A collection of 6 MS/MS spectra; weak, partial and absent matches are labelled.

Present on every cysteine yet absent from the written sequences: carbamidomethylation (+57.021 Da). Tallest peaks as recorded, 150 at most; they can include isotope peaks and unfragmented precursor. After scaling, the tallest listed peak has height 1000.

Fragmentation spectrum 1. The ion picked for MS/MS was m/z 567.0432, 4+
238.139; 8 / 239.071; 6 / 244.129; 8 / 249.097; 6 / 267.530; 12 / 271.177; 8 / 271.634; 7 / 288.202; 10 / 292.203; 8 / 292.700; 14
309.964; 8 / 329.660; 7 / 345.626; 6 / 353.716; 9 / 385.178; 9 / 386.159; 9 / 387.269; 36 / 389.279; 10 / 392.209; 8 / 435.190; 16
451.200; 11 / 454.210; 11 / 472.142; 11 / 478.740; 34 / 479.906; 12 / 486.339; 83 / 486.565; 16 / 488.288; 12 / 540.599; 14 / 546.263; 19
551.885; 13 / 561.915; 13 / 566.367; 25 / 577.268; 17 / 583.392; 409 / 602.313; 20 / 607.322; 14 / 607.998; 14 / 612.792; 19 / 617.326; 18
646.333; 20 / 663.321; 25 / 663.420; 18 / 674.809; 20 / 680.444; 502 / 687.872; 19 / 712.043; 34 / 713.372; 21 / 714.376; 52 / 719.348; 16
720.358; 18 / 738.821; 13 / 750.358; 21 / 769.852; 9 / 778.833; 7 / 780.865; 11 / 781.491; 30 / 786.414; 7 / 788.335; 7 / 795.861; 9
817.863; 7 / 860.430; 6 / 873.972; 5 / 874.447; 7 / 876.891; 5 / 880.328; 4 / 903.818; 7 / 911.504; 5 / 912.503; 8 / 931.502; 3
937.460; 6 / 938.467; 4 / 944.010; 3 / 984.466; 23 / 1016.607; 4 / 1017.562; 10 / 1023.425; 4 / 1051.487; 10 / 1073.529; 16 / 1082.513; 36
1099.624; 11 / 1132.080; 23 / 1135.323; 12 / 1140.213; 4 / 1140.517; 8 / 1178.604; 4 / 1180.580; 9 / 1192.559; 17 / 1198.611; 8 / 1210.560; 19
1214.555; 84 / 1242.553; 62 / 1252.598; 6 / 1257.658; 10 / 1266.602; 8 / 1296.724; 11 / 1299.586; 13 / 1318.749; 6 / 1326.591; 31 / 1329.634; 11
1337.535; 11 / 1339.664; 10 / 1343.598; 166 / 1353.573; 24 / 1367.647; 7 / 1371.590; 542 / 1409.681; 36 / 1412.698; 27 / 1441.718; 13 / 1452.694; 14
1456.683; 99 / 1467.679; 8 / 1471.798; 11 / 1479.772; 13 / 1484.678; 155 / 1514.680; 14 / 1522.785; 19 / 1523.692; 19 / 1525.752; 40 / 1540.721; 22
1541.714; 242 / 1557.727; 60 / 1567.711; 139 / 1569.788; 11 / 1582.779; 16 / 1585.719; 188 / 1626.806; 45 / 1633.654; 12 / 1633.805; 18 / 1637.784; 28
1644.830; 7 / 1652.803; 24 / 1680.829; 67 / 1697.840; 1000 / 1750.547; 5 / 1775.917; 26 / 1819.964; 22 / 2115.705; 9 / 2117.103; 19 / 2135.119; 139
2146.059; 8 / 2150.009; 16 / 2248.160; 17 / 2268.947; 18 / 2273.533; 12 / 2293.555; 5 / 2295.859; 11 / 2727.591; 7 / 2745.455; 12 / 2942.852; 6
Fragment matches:
y2-NH3	271.177
y2	288.202
y5 2+	292.203
y3	387.269
y4	486.339
y5	583.392
y6-NH3	663.420
y6	680.444
y7	781.491
a13	1343.598
b13-H2O	1353.573
b13	1371.590
a14	1456.683
b14	1484.678
y14	1522.785
a15	1557.727
b15-H2O	1567.711
b15	1585.719
y17	1819.964
y20-NH3	2117.103
Rank 1: MSVQPTVSLGGFEITPPVVLR + a calcium ion in place of two protons (+37.947 Da) (site open) [about even]

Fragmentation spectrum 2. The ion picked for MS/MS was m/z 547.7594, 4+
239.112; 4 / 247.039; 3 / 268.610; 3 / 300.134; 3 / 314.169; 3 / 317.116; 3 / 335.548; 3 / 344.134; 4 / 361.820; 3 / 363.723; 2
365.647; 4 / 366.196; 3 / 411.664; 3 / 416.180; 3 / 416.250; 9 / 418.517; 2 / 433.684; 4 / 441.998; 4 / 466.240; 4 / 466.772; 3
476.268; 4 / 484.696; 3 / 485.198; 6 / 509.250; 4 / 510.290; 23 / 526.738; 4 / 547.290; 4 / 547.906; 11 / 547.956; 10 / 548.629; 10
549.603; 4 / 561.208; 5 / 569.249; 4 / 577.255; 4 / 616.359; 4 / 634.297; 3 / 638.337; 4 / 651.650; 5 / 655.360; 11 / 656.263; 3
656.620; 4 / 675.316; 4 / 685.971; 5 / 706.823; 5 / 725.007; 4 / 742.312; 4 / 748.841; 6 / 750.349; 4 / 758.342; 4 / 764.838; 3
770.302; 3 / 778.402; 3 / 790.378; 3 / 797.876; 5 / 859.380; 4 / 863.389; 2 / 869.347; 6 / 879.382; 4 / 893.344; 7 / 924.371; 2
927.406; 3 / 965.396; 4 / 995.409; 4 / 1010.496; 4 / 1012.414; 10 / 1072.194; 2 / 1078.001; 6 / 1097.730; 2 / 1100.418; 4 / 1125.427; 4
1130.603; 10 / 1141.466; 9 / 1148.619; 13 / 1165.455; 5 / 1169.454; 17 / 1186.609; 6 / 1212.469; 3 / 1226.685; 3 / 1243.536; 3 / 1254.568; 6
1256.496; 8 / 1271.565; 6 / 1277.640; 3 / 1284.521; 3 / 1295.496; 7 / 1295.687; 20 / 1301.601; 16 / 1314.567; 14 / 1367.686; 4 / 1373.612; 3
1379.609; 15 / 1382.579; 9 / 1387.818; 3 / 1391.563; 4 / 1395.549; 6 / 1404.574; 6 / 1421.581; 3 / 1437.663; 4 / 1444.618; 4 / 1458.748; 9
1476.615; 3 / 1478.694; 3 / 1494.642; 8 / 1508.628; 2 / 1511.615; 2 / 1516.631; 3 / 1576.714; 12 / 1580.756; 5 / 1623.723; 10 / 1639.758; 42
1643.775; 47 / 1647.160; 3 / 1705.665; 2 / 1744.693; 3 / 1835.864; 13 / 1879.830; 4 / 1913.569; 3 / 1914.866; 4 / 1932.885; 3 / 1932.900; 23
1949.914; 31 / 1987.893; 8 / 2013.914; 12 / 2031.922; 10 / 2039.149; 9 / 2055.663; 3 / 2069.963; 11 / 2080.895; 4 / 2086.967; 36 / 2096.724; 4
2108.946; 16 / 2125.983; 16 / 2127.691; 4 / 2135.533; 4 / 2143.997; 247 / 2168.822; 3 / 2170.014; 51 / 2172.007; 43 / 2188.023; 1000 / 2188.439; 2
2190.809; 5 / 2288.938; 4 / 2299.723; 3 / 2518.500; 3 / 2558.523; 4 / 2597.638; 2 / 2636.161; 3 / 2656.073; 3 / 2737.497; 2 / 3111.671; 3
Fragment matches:
b2	239.112
b5 2+	317.116
b6 2+	365.647
b4	466.240
y7 2+	466.772
y8 2+	510.290
y5-NH3	655.360
y12 2+	778.402
b7	893.344
y9-H2O	1130.603
a9	1141.466
y9	1148.619
b9	1169.454
b10	1256.496
y10	1295.687
y11	1458.748
b12	1516.631
y14	1835.864
y15-NH3	1932.900
y15	1949.914
b16	2013.914
y16-NH3	2069.963
y16	2086.967
prec	2188.023
Rank 1: THNLEPYFESFINNLRR, carrying a calcium ion in place of two protons (+37.947 Da) at an undetermined site [about even]

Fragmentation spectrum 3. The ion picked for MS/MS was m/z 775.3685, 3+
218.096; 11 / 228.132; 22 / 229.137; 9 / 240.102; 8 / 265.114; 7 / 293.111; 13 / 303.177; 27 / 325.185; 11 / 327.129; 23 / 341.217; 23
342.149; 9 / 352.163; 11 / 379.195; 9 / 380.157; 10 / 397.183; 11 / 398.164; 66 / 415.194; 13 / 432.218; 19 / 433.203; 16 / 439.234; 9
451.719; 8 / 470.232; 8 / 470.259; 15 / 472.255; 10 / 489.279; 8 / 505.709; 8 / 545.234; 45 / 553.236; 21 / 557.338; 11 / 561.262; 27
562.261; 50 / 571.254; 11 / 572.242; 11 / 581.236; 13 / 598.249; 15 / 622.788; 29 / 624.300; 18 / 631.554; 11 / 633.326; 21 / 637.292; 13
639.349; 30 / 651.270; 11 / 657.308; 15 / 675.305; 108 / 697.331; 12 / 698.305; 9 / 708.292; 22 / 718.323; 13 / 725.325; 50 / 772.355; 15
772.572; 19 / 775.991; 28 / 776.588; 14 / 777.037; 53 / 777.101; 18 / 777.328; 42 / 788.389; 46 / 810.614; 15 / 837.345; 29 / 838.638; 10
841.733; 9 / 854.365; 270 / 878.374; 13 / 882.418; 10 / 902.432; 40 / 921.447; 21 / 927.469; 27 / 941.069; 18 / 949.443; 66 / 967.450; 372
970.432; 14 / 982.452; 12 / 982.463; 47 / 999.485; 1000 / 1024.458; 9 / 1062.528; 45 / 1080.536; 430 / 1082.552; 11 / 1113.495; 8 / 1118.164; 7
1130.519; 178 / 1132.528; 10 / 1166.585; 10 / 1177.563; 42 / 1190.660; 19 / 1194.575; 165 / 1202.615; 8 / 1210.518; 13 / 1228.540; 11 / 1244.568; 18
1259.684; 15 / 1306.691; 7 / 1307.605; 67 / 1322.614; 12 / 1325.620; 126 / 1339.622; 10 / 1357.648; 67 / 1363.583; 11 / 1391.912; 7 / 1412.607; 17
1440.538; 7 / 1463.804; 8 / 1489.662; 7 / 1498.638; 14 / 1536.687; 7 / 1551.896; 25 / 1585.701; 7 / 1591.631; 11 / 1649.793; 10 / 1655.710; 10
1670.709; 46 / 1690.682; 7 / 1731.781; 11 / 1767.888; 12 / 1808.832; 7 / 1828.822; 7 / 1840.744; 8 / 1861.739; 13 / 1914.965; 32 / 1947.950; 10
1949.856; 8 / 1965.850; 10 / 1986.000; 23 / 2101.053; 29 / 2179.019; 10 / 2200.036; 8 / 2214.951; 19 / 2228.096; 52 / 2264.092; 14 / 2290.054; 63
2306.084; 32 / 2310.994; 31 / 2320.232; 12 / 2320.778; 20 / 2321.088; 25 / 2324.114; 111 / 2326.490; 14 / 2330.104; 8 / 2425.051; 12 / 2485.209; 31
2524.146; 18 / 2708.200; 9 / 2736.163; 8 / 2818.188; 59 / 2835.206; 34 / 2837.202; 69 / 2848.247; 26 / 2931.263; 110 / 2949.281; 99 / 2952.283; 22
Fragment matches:
internal LN	228.132
internal YE	293.111
y2	303.177
internal PNL	325.185
b3-NH3	327.129
internal ILN	341.217
b4-H2O	397.183
b4-NH3	398.164
b4	415.194
y3	432.218
y7 2+	451.719
internal EILN	470.259
internal ILNM	472.255
b5-NH3	545.234
y4	561.262
b5	562.261
y10 2+	622.788
y5	675.305
a6	697.331
b6-NH3	708.292
b6	725.325
y6	788.389
b7-NH3	837.345
b7	854.365
y7	902.432
b8-H2O	949.443
b8	967.450
y8-NH3	982.463
y8	999.485
b9-H2O	1062.528
b9	1080.536
y9-NH3	1113.495
y9	1130.519
a10	1166.585
b10	1194.575
y10	1244.568
b11-H2O	1307.605
b11	1325.620
y11	1357.648
b14	1649.793
y18-NH3	2179.019
Rank 1: QQSAFYEILNMPNLNEEQR [almost certain]
Mods: none
Source protein: Immunoglobulin G-binding protein A (spa, P38507)

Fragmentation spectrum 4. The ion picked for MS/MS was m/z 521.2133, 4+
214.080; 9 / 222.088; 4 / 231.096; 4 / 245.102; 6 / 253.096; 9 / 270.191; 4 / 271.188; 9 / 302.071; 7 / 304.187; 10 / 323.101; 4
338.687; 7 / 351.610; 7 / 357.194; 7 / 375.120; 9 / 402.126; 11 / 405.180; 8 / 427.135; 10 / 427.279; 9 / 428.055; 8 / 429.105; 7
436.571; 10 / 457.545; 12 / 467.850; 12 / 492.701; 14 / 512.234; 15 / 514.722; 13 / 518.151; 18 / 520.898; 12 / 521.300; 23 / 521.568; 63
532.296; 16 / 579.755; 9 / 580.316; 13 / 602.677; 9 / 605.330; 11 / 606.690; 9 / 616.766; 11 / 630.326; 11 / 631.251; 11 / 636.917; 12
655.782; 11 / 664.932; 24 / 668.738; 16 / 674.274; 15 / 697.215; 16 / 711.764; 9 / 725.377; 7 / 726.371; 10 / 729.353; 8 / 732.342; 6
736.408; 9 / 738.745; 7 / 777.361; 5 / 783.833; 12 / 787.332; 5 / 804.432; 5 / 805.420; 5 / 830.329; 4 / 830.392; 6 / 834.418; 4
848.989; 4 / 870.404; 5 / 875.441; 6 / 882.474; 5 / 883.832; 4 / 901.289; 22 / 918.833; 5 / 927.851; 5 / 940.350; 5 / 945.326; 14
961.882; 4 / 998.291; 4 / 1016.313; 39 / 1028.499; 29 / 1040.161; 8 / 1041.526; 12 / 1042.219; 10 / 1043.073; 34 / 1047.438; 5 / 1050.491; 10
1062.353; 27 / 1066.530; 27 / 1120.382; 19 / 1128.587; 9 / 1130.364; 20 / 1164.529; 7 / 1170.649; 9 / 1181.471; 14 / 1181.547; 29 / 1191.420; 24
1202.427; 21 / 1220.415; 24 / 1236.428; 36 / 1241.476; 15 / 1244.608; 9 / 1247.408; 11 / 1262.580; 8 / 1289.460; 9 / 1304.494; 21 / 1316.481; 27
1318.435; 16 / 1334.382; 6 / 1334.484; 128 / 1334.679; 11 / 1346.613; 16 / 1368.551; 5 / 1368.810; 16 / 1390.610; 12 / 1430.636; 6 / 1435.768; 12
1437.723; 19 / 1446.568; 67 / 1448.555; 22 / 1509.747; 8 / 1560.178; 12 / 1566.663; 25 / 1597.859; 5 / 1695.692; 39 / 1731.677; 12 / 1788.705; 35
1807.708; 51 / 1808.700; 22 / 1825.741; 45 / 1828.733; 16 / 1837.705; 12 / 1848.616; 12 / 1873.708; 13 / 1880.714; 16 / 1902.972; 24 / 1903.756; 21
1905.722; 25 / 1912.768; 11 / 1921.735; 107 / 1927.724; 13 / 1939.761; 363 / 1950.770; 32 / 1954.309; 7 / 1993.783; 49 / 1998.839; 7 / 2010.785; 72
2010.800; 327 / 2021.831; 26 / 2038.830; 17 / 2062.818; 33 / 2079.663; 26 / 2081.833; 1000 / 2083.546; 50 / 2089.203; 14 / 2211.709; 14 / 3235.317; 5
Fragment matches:
y4 2+	304.187
y3-NH3	427.279
y5	736.408
y12 2+	783.833
b8	901.289
b9	1016.313
y8	1066.530
b10	1130.364
y9-NH3	1164.529
y9	1181.547
y12	1566.663
y13	1695.692
y14-NH3	1807.708
y14-NH3 13C	1808.700
y15	1939.761
y16-NH3	1993.783
y16	2010.800
prec	2081.833
Rank 1: AADEEAFEDNSEEYIRR and a calcium ion in place of two protons (+37.947 Da), position not fixed by the fragments [highly likely]
Source protein: Exportin-2 (CSE1L, P55060)

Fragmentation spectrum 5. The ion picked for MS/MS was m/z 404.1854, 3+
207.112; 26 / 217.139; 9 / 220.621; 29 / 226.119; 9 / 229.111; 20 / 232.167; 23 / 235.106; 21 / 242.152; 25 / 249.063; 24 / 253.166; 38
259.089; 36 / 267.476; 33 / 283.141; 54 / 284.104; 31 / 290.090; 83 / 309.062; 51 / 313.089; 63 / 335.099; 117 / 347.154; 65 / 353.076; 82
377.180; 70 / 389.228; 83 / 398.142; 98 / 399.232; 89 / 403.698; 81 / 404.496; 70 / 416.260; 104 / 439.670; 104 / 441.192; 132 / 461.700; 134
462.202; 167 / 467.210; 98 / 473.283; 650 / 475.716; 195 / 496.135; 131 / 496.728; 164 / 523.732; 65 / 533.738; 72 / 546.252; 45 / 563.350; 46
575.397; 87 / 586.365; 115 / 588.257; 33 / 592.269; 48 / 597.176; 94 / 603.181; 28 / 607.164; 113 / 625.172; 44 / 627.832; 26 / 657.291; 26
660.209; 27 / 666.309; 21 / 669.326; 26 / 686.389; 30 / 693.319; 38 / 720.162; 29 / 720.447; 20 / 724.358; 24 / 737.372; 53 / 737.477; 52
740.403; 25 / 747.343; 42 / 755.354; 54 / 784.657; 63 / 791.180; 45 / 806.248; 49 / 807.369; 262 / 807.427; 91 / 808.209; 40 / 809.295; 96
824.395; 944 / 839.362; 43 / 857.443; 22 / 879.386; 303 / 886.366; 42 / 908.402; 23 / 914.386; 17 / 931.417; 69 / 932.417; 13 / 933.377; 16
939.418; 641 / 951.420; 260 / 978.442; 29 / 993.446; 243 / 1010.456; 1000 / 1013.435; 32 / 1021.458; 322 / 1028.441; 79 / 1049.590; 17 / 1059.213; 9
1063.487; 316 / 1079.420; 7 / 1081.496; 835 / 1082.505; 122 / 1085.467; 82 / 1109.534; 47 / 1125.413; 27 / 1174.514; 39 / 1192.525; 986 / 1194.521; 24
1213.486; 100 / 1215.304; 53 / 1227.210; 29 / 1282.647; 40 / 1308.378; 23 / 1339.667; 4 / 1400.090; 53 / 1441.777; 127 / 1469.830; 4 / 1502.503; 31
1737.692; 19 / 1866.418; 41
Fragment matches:
y6 2+	377.180
y3-NH3	399.232
y3	416.260
y8-NH3 2+	461.700
y4	473.283
y9-H2O 2+	496.728
y5	586.365
b6-H2O	607.164
b6	625.172
y7-NH3	807.369
y7	824.395
y8	939.418
y9	1010.456
y10-H2O	1063.487
y10	1081.496
y10 13C	1082.505
Rank 1: EAADAELGQLR with a calcium ion in place of two protons (+37.947 Da); the site is not settled [highly likely]
Source protein: Golgin subfamily A member 3 (GOLGA3, Q08378)

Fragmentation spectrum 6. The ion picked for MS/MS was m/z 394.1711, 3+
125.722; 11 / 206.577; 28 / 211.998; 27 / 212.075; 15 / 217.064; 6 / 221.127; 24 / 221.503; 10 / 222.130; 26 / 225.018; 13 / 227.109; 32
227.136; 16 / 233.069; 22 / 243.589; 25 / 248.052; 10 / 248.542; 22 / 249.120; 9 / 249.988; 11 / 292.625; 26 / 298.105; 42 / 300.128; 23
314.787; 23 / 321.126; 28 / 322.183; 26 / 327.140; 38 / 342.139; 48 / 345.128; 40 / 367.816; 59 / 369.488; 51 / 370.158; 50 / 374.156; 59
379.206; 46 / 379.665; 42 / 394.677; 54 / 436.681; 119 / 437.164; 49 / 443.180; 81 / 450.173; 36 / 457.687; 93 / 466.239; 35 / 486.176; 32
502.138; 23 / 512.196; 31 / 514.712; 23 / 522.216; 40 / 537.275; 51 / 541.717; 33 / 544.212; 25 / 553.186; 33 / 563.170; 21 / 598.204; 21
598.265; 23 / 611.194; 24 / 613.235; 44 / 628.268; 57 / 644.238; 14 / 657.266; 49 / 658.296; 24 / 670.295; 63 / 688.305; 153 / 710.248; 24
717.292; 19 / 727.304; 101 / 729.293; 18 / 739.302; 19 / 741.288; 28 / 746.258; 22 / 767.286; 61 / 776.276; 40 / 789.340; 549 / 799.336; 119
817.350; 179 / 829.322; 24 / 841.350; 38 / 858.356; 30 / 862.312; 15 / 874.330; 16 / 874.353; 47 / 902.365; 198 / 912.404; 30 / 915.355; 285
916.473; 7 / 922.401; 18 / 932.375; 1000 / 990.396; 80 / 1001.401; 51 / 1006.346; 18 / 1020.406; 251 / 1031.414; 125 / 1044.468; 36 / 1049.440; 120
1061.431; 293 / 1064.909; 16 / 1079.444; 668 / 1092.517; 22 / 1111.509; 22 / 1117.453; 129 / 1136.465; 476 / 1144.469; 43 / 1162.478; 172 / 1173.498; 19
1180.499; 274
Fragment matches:
a2	221.127
b2	249.120
y2	322.183
y3	379.206
y8-H2O 2+	457.687
y4	466.239
y5	537.275
b5	644.238
y7-H2O	799.336
y7	817.350
y8-NH3	915.355
y8	932.375
y9-H2O	1061.431
y9	1079.444
prec	1180.499
Rank 1: TFDEIASGFR + a potassium ion in place of a proton (+37.956 Da) (site open) [highly likely]
Source protein: Solute carrier family 2, facilitated glucose transporter member 1 (SLC2A1, P11166)

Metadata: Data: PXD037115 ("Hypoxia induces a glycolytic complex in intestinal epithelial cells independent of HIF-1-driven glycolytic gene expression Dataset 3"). Species of origin: Homo sapiens. The protease here was trypsin. Which instrument? Q Exactive. Processing: isotope clusters collapsed and converted to charge 1; other peaks left as measured.